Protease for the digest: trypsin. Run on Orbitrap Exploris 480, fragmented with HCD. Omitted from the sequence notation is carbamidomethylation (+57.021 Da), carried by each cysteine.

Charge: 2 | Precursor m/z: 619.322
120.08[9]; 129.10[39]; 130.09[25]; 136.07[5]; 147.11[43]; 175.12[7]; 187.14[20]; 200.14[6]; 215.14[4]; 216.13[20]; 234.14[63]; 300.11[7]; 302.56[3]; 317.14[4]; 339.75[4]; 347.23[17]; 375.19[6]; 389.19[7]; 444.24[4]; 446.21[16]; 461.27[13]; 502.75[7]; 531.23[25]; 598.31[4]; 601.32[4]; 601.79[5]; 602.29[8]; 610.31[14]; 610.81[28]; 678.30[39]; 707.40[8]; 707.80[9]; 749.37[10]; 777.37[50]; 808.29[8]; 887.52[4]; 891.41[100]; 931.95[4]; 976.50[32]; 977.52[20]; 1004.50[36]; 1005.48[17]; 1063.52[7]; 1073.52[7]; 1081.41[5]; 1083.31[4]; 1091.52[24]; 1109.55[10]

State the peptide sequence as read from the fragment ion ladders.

Precursor m/z 619.322 at 2+ works out to 1236.629 Da neutral mass.

y ladder, starting at 19.018 for water plus a proton, read from the C-terminus:
y1 147.11: +128.09 = K
y2 234.14: +87.03 = S
y3 347.23: +113.09 = L/I
y4 461.27: +114.04 = N
y6 707.40: +246.13 = maybe F + V; order not shown
Remaining mass between the last y ion and MH+: 530.24 = a stretch that the mass alone does not identify

The b series is read from the N-terminus and starts from a proton (1.007):
b2 317.14: +316.13 = maybe C(+57.02) + R; order not shown
b4 531.23: +214.09 = maybe D + V; order not shown
b5 678.30: +147.07 = F
b6 777.37: +99.07 = V
b7 891.41: +114.04 = N
b8 1004.50: +113.09 = L/I
b9 1091.52: +87.02 = S
Difference between MH+ less water and the last b ion: 128.11 = K

The steps fix <316.13><214.09>FVNLSK, where a mass stands for residues that they leave open. Read L as L or I.

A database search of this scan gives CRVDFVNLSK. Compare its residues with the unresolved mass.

316.13 = C(cam)R (calculated 316.132)
214.09 = VD (calculated 214.095)
Calculated mass 1236.628 Da; observed 1236.629 Da.

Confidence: near certain
Marked peaks: y1 (147.11); y2 (234.14); y3 (347.23); y4 (461.27); y6 (707.40); b2 (317.14); b4 (531.23); b5 (678.30); b6 (777.37); b6²⁺ (389.19); b7 (891.41); b7²⁺ (446.21); b8 (1004.50); b8²⁺ (502.75); b9 (1091.52); y1-H2O (129.10); y1-NH3 (130.09); y2-H2O (216.13); y4-NH3 (444.24); b2-NH3 (300.11); b9-H2O (1073.52); a6 (749.37); a8 (976.50); prec-H2O²⁺ (610.31); immonium F (120.08)